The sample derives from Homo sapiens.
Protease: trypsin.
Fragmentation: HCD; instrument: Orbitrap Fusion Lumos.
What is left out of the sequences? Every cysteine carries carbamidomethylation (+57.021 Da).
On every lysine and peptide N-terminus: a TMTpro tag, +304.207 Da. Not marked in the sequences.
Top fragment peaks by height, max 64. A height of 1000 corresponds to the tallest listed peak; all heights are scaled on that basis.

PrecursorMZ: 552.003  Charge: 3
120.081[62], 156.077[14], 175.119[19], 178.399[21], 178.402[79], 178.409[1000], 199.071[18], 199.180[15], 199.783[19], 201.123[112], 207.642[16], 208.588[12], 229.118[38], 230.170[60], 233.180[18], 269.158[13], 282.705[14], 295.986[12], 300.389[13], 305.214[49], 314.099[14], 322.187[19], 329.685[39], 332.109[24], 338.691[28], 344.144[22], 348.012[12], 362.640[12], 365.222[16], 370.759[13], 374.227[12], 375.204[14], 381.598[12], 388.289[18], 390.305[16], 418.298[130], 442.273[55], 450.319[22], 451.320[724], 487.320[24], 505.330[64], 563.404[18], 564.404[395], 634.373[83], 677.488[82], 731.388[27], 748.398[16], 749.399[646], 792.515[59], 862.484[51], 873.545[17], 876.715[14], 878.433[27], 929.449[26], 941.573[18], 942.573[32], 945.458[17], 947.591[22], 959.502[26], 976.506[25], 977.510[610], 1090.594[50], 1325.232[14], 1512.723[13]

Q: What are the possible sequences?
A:
1. LSEDIDLLK (prob. 99%)

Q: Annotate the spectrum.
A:
201.123  internal-DI-CO
229.118  internal-DI
282.705  y2²⁺
305.214  whole tag
314.099  internal-SED-H2O
332.109  internal-SED
344.144  internal-DID
390.305  a1
418.298  b1
451.320  y1
487.320  b2-H2O
505.330  b2
564.404  y2
634.373  b3
677.488  y3
731.388  b4-H2O
749.399  b4
792.515  y4
862.484  b5
959.502  b6-H2O
977.510  b6
1090.594  b7

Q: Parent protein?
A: Centromere/kinetochore protein zw10 homolog (ZW10, O43264), residues 66 to 74.

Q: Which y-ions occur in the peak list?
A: y1, y2, y3 and y4.

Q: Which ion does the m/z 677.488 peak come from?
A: The peak at m/z 677.488 comes from y3, that is, the last 3 residues (LLK), charge 1+.

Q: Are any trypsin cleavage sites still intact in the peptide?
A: Count: 0.